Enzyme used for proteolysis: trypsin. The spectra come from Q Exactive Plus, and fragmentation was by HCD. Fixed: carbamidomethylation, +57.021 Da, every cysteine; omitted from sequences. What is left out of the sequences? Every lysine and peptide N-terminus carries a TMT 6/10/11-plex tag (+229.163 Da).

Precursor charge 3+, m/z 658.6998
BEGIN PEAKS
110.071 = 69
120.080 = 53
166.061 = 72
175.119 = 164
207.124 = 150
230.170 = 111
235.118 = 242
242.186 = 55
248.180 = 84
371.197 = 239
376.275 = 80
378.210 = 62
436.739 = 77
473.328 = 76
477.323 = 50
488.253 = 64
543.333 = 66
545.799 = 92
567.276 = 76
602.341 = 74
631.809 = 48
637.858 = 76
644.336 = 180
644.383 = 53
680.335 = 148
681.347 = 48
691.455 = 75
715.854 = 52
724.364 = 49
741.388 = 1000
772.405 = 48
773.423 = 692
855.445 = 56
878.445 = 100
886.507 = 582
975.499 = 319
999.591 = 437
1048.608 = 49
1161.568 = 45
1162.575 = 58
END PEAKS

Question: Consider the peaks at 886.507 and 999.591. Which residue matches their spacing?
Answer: They sit 113.084 apart, and that matches leucine or isoleucine (L/I) (residue mass 113.084).

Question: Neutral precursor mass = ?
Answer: M = (m/z − 1.00728) × 3 = 1973.078 Da.

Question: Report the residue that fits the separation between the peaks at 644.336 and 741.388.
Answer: Difference 97.052, in line with proline (P) (residue mass 97.053).

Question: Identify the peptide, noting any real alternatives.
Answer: ELATEILPHPPTGVDR (99%)

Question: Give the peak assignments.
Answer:
- 175.12: y1
- 644.34: y6
- 741.39: y7
- 371.20: y7^2
- 878.45: y8
- 975.50: y9
- 488.25: y9^2
- 543.33: b3
- 644.38: b4
- 773.42: b5
- 886.51: b6
- 999.59: b7
- 724.36: y7-NH3
- 207.12: internal PH-CO
- 235.12: internal PH
- 567.28: internal PPTGVD
- 110.07: immonium H
- 230.17: whole tag

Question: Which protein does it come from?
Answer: 2-oxoglutarate dehydrogenase, mitochondrial (CTHT_0001270, G0RZ09, Chaetomium thermophilum), residues 610 to 625.

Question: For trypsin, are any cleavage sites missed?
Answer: Zero missed sites.

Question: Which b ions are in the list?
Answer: b3, b4, b5, b6 and b7.